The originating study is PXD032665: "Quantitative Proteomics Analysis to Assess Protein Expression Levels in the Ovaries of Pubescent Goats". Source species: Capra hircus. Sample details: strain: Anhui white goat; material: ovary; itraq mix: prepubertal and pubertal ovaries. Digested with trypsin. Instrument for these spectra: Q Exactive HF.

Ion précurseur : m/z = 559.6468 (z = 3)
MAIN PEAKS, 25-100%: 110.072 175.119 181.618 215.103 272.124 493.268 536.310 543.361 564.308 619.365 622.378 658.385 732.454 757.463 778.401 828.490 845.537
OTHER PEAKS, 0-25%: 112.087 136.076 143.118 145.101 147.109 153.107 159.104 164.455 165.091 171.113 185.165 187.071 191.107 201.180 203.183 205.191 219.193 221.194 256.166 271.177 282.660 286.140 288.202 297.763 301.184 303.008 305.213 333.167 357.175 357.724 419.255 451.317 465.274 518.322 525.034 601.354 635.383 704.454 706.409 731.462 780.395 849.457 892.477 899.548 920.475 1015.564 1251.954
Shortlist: {"(itraq8)-M(cam)AVDAAVDGVVIR": "very likely, 90%"}
PTMs: an iTRAQ 8-plex tag on the N-terminus and carbamidomethylation on M1; Calculated monoisotopic mass: 1675.9234 Da; Intensity explained: 56%; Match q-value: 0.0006; Neutral mass: 1675.919 Da; Residues whose order the peaks leave open: V3-D4, G9-V11
Assigned peaks:
  112.087 Imm-R-NH3
  143.118 AV-CO internal
  171.113 AV internal
  175.119 y1
  187.071 DA internal
  215.103 VD internal
  256.166 GVV internal
  271.177 y2-NH3
  272.124 VDG internal
  286.140 AVD internal
  288.202 y2
  305.213 tag ion
  357.175 AVDA internal
  465.274 a1
  493.268 b1
  536.310 a2
  543.361 y5
  564.308 b2
  635.383 a3
  658.385 y6
  757.463 y7
  778.401 b4
  828.490 y8
  849.457 b5
  892.477 a6
  899.548 y9
  920.475 b6